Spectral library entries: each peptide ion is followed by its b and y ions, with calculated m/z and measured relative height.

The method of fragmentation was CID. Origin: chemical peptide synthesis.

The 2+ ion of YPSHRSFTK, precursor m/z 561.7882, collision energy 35
248.160	27	y2
261.123	81	b2
348.155	40	b3
388.214	67	y6++
395.229	40	y3
431.730	419	y7++
438.212	54	b7++
480.257	999	y8++
482.261	135	y4
485.214	108	b4
488.735	257	b8++
638.362	95	y5
641.315	67	b5
728.347	54	b6
775.421	189	y6
862.453	257	y7
875.416	108	b7
959.506	40	y8
976.464	108	b8

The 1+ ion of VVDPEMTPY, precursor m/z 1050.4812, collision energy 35
380.182	10	y3
540.266	90	b5
671.307	110	b6
737.317	150	y6
772.355	999	b7
852.344	60	y7
869.407	30	b8

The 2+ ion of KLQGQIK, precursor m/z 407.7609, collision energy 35
147.113	120	y1
223.142	30	y4++
242.186	120	b2
260.197	50	y2
278.166	20	b5++
287.171	50	y5++
334.708	70	b6++
343.713	70	y6++
370.245	90	b3
388.255	180	y3
427.266	70	b4
445.277	390	y4
555.325	160	b5
573.336	629	y5
668.409	300	b6
686.420	999	y6